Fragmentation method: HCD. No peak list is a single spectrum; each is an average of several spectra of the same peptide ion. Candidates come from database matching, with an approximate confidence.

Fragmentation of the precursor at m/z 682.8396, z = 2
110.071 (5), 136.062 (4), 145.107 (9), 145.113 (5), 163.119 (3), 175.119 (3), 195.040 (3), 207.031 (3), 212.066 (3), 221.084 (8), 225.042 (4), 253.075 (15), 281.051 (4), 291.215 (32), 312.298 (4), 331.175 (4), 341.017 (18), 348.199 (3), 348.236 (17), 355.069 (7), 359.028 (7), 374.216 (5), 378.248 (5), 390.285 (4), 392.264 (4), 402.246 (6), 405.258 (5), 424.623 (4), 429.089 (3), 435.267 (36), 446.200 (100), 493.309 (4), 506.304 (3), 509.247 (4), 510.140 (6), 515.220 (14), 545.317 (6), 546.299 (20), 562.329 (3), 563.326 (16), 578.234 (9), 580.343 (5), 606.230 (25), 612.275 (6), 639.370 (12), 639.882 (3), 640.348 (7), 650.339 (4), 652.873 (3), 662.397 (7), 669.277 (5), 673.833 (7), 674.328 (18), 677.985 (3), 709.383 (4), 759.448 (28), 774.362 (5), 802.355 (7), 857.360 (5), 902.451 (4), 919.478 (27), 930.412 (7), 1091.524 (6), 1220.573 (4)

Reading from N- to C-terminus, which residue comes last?
Lysine (K).

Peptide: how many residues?
10 residues.

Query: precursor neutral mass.
Take the m/z, subtract 1.00728, multiply what remains by 2, and you get 1363.665 Da.

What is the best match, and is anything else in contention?
(itraq4)-EGDC(cam)PVQSGK(itraq4)
Certainty: confident

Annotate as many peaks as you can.
145.107 is whole tag, 291.215 is y1, 331.175 is b2, 348.236 is y2, 435.267 is y3, 446.200 is b3, 509.247 is y8-17^2, 545.317 is y4-18, 546.299 is y4-17, 563.326 is y4, 578.234 is a4, 606.230 is b4, 662.397 is y5, 673.833 is precursor-18^2, 674.328 is precursor-17^2, 759.448 is y6, 774.362 is a6, 802.355 is b6, 902.451 is y7-17, 919.478 is y7, 930.412 is b7, 1091.524 is y9